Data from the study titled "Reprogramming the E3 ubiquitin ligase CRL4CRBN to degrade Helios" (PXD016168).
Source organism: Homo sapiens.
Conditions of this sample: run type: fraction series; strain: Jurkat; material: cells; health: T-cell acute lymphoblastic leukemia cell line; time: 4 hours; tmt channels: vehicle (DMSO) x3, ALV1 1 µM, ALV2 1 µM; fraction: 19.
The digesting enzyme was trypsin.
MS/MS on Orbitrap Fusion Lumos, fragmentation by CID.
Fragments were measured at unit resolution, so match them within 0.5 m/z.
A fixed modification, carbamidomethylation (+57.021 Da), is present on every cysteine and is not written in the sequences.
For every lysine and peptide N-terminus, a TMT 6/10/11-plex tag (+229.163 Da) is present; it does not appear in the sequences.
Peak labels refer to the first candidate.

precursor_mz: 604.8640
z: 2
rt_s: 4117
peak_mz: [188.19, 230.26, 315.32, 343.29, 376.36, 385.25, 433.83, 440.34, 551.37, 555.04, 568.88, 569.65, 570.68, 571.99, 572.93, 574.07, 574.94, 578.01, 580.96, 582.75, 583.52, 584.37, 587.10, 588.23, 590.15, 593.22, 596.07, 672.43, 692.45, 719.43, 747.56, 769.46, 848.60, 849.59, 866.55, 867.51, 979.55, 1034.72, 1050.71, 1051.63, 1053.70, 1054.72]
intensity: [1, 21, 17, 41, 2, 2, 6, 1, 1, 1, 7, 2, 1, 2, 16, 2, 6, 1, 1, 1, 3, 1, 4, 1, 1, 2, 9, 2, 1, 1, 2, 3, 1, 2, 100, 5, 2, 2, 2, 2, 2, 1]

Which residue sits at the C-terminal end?
That is arginine (R).

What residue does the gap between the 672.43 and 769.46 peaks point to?
A residue mass of 97.05, that of proline (P), matches the observed gap of 97.03.

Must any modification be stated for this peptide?
No modifications to list.

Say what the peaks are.
672.43 → y6
769.46 → y7
385.25 → y7 2+
866.55 → y8
433.83 → y8 2+
343.29 → b1
747.56 → b5
1034.72 → b8
315.32 → a1
596.07 → prec-H2O 2+
867.51 → y8 isotope

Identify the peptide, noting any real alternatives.
IPPPIGTER - 99%

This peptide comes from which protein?
Ankyrin repeat and KH domain-containing protein 1 (ANKHD1, Q8IWZ3), residues 2364 to 2372.

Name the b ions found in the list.
b1, b5 and b8.